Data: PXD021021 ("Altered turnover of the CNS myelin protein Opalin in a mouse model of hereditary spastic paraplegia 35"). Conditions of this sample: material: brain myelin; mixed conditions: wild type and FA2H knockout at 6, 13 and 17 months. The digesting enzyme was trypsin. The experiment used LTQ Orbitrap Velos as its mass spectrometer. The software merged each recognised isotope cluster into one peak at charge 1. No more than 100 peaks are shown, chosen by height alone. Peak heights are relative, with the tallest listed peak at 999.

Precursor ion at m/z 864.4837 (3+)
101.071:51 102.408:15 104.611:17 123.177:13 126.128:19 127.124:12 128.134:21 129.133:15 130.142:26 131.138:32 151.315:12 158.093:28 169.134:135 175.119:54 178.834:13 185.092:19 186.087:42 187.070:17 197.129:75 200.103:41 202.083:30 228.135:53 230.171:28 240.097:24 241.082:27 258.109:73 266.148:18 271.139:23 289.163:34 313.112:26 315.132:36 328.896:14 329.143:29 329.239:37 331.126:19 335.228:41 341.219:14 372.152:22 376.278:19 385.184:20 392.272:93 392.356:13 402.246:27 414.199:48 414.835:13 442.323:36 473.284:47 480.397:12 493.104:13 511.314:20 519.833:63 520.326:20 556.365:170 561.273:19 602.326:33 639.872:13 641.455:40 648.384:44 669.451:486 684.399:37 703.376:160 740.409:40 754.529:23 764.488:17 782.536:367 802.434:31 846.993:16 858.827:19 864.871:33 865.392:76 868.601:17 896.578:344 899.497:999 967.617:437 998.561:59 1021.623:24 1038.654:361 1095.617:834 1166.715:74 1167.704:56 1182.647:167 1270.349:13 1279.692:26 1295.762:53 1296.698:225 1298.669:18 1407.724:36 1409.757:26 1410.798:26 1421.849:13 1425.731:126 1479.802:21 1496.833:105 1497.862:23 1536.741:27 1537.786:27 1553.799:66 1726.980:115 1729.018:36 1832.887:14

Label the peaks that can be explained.
m/z 175.119: y1+
m/z 289.163: y2+
m/z 402.246: y3+
m/z 473.284: y4+
m/z 602.326: y5+
m/z 703.376: y6+
m/z 802.434: y7+
m/z 899.497: y8+
m/z 998.561: y9+
m/z 1095.617: y10+
m/z 1182.647: y11+
m/z 1296.698: y12+
m/z 1425.731: y13+
m/z 1553.799: y14+
m/z 329.239: b1+
m/z 442.323: b2+
m/z 556.365: b3+
m/z 669.451: b4+
m/z 782.536: b5+
m/z 896.578: b6+
m/z 967.617: b7+
m/z 1038.654: b8+
m/z 1166.715: b9+
m/z 1295.762: b10+
m/z 1496.833: b12+
m/z 158.093: y1-NH3+
m/z 1407.724: y13-H2O+
m/z 1021.623: b8-NH3+
m/z 1479.802: b12-NH3+
m/z 641.455: a4+
m/z 169.134: int(PV-CO)
m/z 185.092: int(SP)
m/z 186.087: int(NA)
m/z 197.129: int(PV)
m/z 200.103: int(AQ)
m/z 202.083: int(NS)
m/z 228.135: int(IN)
m/z 240.097: int(QE-H2O)
m/z 258.109: int(QE)
m/z 271.139: int(AAQ)
m/z 331.126: int(ENS)
m/z 341.219: int(INI)
m/z 372.152: int(QEN)
m/z 385.184: int(NAAQ)
m/z 101.071: immonium Q
m/z 230.171: intact tag
m/z 126.128: reporter
m/z 127.124: reporter
m/z 128.134: reporter
m/z 129.133: reporter
m/z 130.142: reporter
m/z 131.138: reporter

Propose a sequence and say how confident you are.
[TMT6plex]-VINIINAAQENSPVPVTEALNR, secure, 99%